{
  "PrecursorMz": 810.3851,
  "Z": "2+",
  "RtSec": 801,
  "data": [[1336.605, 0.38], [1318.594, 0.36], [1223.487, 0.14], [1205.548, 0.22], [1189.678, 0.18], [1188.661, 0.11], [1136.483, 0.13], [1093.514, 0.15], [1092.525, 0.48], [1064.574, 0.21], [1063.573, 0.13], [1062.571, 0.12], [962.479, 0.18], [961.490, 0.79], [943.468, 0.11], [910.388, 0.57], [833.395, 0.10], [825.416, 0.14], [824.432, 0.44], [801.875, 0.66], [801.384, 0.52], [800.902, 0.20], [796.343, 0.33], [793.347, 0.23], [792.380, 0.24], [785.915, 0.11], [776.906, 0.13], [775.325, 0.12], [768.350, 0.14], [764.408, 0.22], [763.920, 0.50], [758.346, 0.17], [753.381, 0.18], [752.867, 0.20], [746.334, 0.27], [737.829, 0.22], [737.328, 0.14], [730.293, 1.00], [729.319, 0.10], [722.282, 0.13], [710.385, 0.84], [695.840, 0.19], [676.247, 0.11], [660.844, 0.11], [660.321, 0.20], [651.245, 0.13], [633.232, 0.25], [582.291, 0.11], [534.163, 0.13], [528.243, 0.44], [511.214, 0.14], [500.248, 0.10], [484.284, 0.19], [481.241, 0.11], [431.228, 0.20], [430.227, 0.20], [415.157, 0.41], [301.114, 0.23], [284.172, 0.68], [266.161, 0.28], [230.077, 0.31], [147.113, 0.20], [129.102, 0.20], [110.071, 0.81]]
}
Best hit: DNANLMHNPESIHK, firm, 99%
Mods: none | Formula: C67H106N22O23S | Backbone bonds with an ion: 12 of 13 | From protein: Anaerobic Ribonucleoside-triphosphate reductase (nrdD, Q6M0P2) | Residues: 188-201 | Observed mass: 1618.756 Da
Matched peaks: 110.071 is immonium H, 129.102 is y1-H2O, 147.113 is y1, 230.077 is b2, 266.161 is y2-H2O, 284.172 is y2, 301.114 is b3, 415.157 is b4, 481.241 is y8^2, 484.284 is y4, 500.248 is a5, 511.214 is b5-NH3, 528.243 is b5, 660.321 is y11^2, 695.840 is y12^2, 710.385 is y6, 737.328 is b13^2, 737.829 is b13^2 isotope, 752.867 is y13^2, 768.350 is a7, 796.343 is b7, 801.384 is precursor-H2O^2, 801.875 is precursor-NH3^2, 824.432 is y7, 910.388 is b8, 943.468 is y8-H2O, 961.490 is y8, 1092.525 is y9, 1136.483 is b10, 1223.487 is b11, 1318.594 is b12-H2O, 1336.605 is b12

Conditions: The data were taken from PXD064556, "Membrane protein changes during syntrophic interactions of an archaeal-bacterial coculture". Species listed for the study: Nitratidesulfovibrio vulgaris str. Hildenborough and Methanococcus maripaludis S2. The sample: treatment: monoculture; material: whole cells; medium: CCMA medium, anaerobic, 37 °C; time: stationary phase. Digestion: trypsin. Run on Orbitrap Exploris 480, fragmented with HCD.